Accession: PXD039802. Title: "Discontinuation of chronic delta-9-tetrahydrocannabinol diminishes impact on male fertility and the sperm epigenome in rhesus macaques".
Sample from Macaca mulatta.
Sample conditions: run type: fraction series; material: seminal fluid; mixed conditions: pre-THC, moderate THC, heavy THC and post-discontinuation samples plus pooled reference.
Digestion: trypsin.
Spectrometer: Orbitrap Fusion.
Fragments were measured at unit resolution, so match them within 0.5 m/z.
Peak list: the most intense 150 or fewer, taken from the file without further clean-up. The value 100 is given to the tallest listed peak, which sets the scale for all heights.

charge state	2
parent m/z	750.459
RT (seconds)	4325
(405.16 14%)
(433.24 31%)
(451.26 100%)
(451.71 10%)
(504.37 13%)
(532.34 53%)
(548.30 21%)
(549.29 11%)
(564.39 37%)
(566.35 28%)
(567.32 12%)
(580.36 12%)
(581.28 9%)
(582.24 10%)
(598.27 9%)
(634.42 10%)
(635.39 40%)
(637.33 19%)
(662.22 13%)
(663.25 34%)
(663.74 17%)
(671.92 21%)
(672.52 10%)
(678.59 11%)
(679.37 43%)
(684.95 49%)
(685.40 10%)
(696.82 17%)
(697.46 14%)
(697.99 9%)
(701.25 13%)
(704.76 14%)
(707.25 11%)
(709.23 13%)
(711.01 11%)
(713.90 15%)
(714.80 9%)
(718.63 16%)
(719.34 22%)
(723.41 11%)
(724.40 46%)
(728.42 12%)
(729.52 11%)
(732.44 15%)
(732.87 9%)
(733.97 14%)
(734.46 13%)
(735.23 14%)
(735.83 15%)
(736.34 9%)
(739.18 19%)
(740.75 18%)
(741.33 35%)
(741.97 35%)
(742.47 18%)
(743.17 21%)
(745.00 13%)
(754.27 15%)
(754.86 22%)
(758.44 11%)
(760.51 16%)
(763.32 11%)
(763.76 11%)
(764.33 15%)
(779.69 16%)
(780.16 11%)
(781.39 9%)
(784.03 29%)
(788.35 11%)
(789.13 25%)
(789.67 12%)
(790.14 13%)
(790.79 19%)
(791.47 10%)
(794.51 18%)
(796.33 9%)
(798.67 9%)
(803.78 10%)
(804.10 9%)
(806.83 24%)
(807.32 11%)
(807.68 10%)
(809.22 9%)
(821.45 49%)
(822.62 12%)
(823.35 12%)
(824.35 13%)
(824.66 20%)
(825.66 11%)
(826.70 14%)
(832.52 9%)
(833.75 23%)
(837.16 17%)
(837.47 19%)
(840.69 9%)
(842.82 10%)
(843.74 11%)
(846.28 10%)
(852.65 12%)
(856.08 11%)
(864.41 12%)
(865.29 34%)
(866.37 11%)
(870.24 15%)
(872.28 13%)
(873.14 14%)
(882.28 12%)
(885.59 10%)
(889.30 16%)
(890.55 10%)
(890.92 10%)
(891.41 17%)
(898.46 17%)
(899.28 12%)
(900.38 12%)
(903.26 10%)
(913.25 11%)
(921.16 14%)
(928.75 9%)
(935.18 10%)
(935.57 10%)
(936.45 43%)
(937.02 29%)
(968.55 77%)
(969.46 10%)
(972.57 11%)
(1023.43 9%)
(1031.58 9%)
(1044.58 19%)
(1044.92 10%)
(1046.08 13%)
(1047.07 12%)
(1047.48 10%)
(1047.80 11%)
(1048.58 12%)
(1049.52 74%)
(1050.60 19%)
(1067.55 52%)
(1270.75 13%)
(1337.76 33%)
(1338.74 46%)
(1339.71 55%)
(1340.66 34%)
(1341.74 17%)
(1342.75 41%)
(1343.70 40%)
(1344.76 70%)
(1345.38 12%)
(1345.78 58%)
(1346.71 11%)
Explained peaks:
- 451.26: y1
- 564.39: y2
- 635.39: y3
- 821.45: y5
- 968.55: y6
- 1067.55: y7
- 433.24: b1
- 532.34: b2
- 679.37: b3
- 865.29: b5
- 936.45: b6
- 1049.52: b7
- 719.34: b4-NH3
- 1031.58: b7-H2O
- 405.16: a1
- 504.37: a2
- 741.33: precursor-H2O++
- 822.62: y5 13C
- 866.37: b5 13C
- 969.46: y6 13C
ID: (tmtpro)-QVFGEAIK(tmtpro)
How sure: secure
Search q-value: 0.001 | Neutral mass: 1498.903 Da